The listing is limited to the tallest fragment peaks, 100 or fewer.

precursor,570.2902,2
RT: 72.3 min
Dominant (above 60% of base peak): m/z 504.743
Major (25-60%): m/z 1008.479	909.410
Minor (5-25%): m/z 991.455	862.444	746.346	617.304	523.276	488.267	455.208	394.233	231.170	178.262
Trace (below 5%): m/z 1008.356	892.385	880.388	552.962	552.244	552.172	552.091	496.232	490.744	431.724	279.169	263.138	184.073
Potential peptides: {"FLNNQEYVL": "99%"}
PTMs: none
Elemental formula: C53H78N12O16
Calculated monoisotopic mass: 1138.5659 Da
Bonds covered: 4 of 8
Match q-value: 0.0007
Protein match: Spectrin beta chain, non-erythrocytic 1 (SPTBN1, Q01082)
Position in protein: 1184-1192
Protein's organism: Homo sapiens
Fragment annotation:
  1008.479 b8
  909.410 b7
  746.346 b6
  617.304 b5
  991.455 b8-NH3
  394.233 y3
  523.276 y4
  231.170 y2
  892.385 b7-NH3
  263.138 int. YV

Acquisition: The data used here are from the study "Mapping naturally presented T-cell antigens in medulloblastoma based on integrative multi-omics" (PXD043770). Sampled organism(s): Homo sapiens. Sample details: material: brain tumor tissue; clinical group: medulloblastoma; extract: HLA class I immunoprecipitation (W6/32). Measurement was carried out with no protease digestion. Measured on Orbitrap Fusion Lumos (CID).